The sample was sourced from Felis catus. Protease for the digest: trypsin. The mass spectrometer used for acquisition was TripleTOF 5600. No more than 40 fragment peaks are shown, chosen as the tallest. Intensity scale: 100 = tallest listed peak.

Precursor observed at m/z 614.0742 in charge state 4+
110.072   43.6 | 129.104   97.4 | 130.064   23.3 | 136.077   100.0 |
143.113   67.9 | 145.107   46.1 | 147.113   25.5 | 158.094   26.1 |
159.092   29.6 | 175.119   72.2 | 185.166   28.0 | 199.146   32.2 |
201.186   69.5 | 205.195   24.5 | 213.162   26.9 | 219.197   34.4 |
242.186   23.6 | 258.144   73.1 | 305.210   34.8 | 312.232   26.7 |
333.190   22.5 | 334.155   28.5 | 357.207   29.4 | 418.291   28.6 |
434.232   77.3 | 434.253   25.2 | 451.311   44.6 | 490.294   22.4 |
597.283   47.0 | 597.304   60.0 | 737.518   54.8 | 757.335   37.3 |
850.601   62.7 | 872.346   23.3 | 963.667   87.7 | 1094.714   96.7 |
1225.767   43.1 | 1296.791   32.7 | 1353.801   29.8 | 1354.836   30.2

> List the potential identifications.
[+304.2054]-K[+304.2054]LLMMAGIDDC[+57.0215]YTSAR
Reliability: very strong

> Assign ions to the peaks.
136.08 Imm-Y; 158.09 y1-NH3+; 175.12 y1+; 333.19 y3+; 434.23 y4+; 597.30 y5+; 737.52 b1+; 757.34 y6+; 850.60 b2+; 872.35 y7+; 963.67 b3+; 1094.71 b4+; 1225.77 b5+; 1296.79 b6+; 1353.80 b7+

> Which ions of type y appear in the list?
y1, y3, y4, y5, y6 and y7.

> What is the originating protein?
Small ribosomal subunit protein uS5 (RPS2, A0ABI7WAC1), residues 228 to 243.